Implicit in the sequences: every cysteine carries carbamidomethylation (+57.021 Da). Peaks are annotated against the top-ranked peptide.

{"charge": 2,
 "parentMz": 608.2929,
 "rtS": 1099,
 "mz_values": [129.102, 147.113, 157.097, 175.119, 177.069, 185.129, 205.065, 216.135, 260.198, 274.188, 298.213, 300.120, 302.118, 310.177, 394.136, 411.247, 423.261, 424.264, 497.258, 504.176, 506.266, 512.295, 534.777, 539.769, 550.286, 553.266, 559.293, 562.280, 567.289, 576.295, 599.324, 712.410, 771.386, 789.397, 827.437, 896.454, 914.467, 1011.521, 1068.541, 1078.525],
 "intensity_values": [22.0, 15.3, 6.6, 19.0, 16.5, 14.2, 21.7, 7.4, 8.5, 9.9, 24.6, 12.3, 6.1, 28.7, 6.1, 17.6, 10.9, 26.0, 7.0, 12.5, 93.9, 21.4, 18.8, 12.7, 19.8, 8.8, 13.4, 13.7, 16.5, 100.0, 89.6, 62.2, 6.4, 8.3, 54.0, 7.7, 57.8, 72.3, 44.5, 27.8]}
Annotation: 175.12 -> y1, 177.07 -> a2, 205.07 -> b2, 274.19 -> y2, 300.12 -> internal PSD, 302.12 -> b3, 411.25 -> y3, 497.26 -> y9-H2O++, 504.18 -> b5, 506.27 -> y9++, 512.30 -> y4, 534.78 -> y10++, 553.27 -> b6-CH4SO, 576.30 -> precursor-CH4SO++, 599.32 -> y5, 712.41 -> y6, 827.44 -> y7, 896.45 -> y8-H2O, 914.47 -> y8, 1011.52 -> y9, 1068.54 -> y10
Best match: M(+15.99)GPSDISTHVR
Chance of being right: 0.99
Molecular formula: C49H82N16O18S; Calculated monoisotopic mass: 1214.5714 Da; Explained intensity: 72%; Bonds covered: 10 of 10; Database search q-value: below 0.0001; Taxon: Toxoplasma gondii; Residues whose order the peaks leave open: none

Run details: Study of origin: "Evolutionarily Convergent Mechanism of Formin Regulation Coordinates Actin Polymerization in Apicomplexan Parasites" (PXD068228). Biological source: Toxoplasma gondii ME49. Recorded for this sample: strain: ME49; extract: in-gel tryptic digest. The proteins underwent trypsin digestion. Analysis was carried out on Orbitrap Eclipse.